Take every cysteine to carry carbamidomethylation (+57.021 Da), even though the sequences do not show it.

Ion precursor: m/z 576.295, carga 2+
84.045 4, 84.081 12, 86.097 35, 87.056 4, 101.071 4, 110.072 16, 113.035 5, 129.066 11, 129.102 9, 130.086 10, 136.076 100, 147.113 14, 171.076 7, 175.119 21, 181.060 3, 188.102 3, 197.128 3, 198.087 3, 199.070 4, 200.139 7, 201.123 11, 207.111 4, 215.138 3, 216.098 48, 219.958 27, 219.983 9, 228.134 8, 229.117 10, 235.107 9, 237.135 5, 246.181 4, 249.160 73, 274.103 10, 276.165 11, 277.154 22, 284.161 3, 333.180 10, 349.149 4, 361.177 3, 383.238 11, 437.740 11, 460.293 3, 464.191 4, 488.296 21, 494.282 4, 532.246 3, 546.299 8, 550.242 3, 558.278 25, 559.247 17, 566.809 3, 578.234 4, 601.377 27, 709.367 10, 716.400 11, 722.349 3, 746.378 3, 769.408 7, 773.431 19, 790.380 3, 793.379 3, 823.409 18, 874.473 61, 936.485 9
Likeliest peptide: TNINYYHVK
Estimated confidence: secure
Modifications: none; Bond coverage: 7 of 8; Measured neutral mass: 1150.575 Da; Residues the ladder does not order: T1-N2
Matched peaks:
147.113 y1
246.181 y2
383.238 y3
546.299 y4
709.367 y5
823.409 y6
936.485 y7
216.098 b2
129.102 y1-H2O
130.086 y1-NH3
198.087 b2-H2O
199.070 b2-NH3
188.102 a2
464.191 internal-YYH
578.234 internal-NYYH
84.081 immonium K-NH3
86.097 immonium L/I
87.056 immonium N
110.072 immonium H
136.076 immonium Y

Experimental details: The biological source of the sample is Drosophila melanogaster. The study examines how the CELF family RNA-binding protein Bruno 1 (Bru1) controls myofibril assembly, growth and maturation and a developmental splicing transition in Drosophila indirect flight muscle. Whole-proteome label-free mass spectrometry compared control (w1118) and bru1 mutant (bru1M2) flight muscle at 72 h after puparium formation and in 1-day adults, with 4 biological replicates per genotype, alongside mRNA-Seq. Conditions of this sample: material: flight muscle. The protease here was trypsin. Spectra from Q Exactive HF, fragmentation method HCD.